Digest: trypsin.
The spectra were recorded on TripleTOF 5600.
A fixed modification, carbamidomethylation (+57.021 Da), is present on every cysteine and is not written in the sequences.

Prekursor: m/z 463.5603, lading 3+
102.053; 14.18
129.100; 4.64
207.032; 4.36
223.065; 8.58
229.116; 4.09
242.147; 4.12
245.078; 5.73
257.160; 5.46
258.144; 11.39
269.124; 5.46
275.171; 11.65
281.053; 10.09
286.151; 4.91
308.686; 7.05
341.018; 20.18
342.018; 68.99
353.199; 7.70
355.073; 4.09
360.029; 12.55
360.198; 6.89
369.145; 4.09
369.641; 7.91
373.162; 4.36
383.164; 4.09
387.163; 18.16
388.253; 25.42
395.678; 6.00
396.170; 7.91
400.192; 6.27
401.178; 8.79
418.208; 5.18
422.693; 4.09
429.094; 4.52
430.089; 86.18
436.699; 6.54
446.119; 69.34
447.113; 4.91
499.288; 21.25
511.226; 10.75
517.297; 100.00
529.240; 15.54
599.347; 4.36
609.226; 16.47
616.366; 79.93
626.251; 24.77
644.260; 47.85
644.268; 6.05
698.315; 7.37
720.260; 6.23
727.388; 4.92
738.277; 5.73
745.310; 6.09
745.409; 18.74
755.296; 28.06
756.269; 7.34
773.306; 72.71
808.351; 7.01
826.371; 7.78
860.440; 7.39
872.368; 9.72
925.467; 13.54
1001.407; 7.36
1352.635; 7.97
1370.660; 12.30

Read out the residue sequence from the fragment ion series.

Precursor m/z = 463.5603, charge = 3+, neutral mass = 1387.659 Da.

In the y series, reading runs from the C-terminus and begins at water plus a proton (19.018):
y2 275.171: +256.153 = a gap that fits K + Q (order open)
y3 388.253: +113.082 = L/I
y4 517.297: +129.044 = E
y5 616.366: +99.069 = V
y6 745.409: +129.043 = E
y7 860.440: +115.031 = D
Beyond the last y ion, up to the whole peptide (MH+): 528.23 = a gap of unknown composition

Starting from a proton (1.007), the b series reads from the N-terminus:
b2 286.151: +285.144 = a gap that fits E + R, or V + W (order open)
b3 401.178: +115.027 = D
b4 529.240: +128.062 = Q
b5 644.260: +115.020 = D
b6 773.306: +129.046 = E
b7 872.368: +99.062 = V
b8 1001.407: +129.039 = E
The gap from the last b ion to the whole peptide (MH+, less water) is 369.25, which corresponds to a gap of unknown composition

Result: {285.144}DQDEVEL{256.153}, incomplete where a mass is shown. L is written for L/I.

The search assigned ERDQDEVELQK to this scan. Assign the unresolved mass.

285.144 = ER (calculated 285.144)
256.153 = QK (calculated 256.154)
The whole peptide comes to 1387.658 Da, against 1387.659 measured.

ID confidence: 0.99
Annotation:
internal EV	229.116
internal DE	245.078
y2-H2O	257.160
y2-NH3	258.144
b2-NH3	269.124
y2	275.171
b2	286.151
y5²⁺	308.686
b3-H2O	383.164
b6²⁺	387.163
y3	388.253
internal RDQ	400.192
b3	401.178
b7²⁺	436.699
y4-H2O	499.288
b4-H2O	511.226
y4	517.297
b4	529.240
y5-NH3	599.347
y5	616.366
b5-H2O	626.251
b5	644.260
y6-H2O	727.388
a6	745.310
y6	745.409
b6-H2O	755.296
b6-NH3	756.269
b6	773.306
y7	860.440
b7	872.368
b8	1001.407